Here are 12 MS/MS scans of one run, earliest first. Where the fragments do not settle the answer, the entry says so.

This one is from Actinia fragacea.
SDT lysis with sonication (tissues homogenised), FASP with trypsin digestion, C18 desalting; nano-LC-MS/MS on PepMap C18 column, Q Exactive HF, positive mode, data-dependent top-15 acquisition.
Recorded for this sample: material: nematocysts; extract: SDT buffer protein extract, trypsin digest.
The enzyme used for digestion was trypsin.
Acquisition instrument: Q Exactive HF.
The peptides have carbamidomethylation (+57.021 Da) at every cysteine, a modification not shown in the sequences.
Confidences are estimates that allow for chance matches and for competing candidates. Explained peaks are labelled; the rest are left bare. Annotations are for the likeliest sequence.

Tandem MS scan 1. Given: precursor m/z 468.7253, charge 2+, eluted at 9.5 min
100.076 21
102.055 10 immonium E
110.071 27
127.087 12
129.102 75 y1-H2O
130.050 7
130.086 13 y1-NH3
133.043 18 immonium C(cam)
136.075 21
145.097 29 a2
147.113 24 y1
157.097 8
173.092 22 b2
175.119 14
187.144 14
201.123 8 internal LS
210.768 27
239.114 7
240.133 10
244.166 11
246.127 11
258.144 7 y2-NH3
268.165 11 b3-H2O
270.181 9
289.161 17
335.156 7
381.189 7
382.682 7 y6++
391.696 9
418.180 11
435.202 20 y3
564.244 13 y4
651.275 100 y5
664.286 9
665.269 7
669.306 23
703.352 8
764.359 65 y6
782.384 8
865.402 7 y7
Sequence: ATLSECQK [99%]
Calculated mass: 935.4382 Da | Order taken from the database: C6-Q7

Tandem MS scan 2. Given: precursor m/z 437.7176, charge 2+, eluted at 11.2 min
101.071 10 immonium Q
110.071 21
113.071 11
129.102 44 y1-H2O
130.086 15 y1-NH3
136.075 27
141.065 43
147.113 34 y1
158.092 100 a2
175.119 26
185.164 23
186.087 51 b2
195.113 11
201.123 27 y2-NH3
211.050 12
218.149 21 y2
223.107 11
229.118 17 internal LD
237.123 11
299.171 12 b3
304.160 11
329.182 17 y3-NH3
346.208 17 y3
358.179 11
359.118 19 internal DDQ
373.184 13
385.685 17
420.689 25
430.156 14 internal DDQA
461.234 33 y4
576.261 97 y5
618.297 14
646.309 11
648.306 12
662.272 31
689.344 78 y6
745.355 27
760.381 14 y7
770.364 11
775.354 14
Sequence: NALDDQAK [99%]
Calculated mass: 873.4192 Da | Order taken from the database: none

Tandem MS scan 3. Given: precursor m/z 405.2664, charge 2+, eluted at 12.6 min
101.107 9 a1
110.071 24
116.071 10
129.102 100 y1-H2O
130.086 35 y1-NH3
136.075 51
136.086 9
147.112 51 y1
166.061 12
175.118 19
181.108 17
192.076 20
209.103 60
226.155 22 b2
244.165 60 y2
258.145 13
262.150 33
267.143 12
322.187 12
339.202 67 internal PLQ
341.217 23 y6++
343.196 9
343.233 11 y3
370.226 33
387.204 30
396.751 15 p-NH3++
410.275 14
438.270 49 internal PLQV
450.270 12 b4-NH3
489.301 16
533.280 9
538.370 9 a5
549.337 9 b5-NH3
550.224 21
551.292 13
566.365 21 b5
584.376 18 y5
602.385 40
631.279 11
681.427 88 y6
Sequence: KPLQVPK [99%]
Calculated mass: 808.5171 Da | Order taken from the database: L3-Q4

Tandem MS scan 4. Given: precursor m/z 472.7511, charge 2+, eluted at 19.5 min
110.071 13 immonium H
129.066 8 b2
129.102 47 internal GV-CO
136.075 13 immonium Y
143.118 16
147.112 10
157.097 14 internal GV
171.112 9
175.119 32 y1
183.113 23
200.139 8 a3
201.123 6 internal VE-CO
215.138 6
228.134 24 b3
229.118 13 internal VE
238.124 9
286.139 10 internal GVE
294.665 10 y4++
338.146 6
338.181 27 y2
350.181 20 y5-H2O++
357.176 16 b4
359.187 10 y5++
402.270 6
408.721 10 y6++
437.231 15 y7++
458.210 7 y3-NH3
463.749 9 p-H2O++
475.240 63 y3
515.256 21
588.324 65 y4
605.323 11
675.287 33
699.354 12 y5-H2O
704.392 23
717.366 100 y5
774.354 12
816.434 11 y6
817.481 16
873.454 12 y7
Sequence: AGVEIHYR [99%]
Calculated mass: 943.4876 Da | Order taken from the database: none

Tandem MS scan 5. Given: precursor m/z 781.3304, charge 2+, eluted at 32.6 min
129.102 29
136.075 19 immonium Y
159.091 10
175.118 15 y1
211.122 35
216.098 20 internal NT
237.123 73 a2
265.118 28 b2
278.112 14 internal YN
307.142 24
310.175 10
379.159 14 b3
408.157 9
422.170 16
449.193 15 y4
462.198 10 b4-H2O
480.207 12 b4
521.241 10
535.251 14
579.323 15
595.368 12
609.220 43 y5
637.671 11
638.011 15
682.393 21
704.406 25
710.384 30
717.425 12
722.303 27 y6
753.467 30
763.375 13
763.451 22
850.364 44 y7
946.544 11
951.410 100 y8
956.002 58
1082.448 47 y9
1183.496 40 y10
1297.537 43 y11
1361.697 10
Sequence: TYNTMTQICCGGR [99%]
Calculated mass: 1560.6483 Da | Order taken from the database: T1-Y2, C10-G12

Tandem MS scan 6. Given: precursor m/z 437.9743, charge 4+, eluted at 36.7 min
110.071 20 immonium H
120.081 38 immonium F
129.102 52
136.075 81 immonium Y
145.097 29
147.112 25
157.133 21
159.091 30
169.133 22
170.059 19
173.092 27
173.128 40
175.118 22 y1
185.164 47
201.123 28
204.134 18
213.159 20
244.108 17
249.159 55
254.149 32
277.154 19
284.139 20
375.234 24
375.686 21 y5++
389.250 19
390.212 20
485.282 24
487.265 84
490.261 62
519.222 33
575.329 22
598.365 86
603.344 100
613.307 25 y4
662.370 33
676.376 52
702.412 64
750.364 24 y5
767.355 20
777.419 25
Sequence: DKLQESNALHQFYR [60%]

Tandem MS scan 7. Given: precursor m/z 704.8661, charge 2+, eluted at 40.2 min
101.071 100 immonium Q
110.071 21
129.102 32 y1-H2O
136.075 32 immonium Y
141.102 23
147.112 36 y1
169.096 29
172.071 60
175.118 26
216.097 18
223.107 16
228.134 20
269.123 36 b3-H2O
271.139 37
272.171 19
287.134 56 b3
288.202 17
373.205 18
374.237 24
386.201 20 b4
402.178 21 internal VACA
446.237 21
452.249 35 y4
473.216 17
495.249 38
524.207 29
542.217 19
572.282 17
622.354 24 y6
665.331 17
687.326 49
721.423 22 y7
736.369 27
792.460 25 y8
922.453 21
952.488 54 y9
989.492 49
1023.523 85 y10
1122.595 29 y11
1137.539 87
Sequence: ASQVACAVAVAAYK [99%]
Calculated mass: 1407.7180 Da | Order taken from the database: A1-Q3, A9-V10, A11-Y13

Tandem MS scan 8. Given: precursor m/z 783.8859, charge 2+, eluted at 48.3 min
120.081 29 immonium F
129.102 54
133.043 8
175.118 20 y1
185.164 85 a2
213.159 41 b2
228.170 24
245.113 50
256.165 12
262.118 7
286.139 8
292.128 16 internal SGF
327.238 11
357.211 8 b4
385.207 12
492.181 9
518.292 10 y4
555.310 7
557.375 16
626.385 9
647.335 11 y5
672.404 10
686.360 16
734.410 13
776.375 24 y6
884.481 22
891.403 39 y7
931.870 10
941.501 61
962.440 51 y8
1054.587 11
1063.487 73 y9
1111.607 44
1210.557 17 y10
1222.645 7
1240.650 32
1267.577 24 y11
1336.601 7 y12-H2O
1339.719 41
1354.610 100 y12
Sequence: LVSGFTADEETLER [99%]
Calculated mass: 1565.7573 Da | Order taken from the database: L1-V2, T11-E13
Looks chimeric with: VKVEGLGPDDVAIVR, 2+, precursor 783.95. Ions: b2 at 228.170; b3 at 327.238; y5 at 557.375; b6 at 626.385; y6 at 672.404; y8 at 884.481; y9 at 941.501; y10 at 1054.587; y11 at 1111.607; y12 at 1240.650; y13 at 1339.719

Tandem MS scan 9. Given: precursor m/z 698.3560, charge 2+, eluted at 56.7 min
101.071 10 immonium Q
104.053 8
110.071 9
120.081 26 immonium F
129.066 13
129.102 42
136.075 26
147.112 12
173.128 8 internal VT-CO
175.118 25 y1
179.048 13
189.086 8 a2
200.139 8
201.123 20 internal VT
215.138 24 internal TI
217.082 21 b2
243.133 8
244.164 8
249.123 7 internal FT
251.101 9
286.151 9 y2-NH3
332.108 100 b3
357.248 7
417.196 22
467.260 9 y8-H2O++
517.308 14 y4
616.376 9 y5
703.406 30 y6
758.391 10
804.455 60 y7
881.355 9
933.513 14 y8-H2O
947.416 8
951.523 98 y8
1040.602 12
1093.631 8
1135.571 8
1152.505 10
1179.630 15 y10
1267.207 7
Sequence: TDDIFTSVTIQR [90%]
Calculated mass: 1394.7042 Da | Order taken from the database: T1-D2, T9-Q11

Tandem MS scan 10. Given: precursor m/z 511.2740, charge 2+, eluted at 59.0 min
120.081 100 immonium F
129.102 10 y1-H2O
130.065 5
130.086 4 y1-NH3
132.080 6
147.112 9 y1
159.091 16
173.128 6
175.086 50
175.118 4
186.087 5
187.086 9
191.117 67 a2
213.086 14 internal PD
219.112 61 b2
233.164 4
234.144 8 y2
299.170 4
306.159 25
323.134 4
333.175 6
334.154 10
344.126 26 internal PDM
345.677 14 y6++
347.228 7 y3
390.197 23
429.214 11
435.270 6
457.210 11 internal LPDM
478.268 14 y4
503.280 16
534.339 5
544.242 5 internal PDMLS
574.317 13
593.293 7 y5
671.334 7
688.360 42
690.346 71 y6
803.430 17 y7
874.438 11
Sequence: AFLPDMLSK [99%]
Calculated mass: 1020.5314 Da | Order taken from the database: A1-F2

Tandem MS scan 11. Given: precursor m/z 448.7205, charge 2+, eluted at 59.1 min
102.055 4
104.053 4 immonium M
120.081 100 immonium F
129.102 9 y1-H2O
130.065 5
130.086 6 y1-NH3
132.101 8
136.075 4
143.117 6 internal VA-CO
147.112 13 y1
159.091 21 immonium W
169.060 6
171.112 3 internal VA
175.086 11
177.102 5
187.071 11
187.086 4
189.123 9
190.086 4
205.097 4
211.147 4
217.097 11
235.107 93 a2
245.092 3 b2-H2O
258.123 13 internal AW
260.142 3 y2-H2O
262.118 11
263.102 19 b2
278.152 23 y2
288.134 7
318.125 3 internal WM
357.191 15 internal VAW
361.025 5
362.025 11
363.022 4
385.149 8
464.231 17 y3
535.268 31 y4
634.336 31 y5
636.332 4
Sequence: DFVAWMK [99%]
Calculated mass: 895.4262 Da | Order taken from the database: D1-F2

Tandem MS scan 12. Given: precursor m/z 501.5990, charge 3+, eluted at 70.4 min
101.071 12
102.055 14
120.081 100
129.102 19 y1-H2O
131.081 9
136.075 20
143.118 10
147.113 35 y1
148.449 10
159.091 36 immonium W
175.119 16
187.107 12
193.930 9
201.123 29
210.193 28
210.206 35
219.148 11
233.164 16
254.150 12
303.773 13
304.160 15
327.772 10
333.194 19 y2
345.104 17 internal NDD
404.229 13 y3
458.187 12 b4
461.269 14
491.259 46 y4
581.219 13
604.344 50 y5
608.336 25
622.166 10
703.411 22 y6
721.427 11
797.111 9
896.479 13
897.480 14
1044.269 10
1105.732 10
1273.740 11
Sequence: LNDDISAAVISAWK [99%]
Calculated mass: 1501.7777 Da | Order taken from the database: L1-D4, I5-A8